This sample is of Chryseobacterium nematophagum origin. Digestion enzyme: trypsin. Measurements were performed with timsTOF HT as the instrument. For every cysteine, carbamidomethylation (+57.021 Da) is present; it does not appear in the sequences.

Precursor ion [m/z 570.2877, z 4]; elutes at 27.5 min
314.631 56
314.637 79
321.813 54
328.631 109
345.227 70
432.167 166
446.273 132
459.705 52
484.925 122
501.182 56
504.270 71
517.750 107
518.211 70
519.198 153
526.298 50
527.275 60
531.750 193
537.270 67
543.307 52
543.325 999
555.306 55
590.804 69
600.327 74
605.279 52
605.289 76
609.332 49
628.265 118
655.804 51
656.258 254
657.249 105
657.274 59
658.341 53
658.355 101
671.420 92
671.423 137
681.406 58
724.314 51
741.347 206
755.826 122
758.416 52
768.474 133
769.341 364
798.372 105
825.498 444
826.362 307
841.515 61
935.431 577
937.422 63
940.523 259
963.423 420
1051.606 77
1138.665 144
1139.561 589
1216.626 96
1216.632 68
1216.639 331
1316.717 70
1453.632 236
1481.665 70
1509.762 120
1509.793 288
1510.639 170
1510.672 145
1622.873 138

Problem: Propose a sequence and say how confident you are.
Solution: RCDSHLGHVFEDGPKPTGLR
Match confidence: confident, 99%

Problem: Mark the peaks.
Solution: 321.813 b8³⁺, 328.631 b5²⁺, 345.227 y3, 432.167 b3, 446.273 y4, 484.925 y13³⁺, 519.198 b4, 526.298 y5-NH3, 531.750 b9²⁺, 543.325 y5, 605.279 b10²⁺, 628.265 a5, 656.258 b5, 658.355 y12²⁺, 671.420 y6, 741.347 a6, 755.826 b13²⁺, 768.474 y7, 769.341 b6, 798.372 a7, 825.498 y8, 826.362 b7, 935.431 a8, 940.523 y9, 963.423 b8, 1139.561 precursor²⁺, 1216.632 y11, 1453.632 b12, 1509.793 y14, 1510.639 b13, 1622.873 y15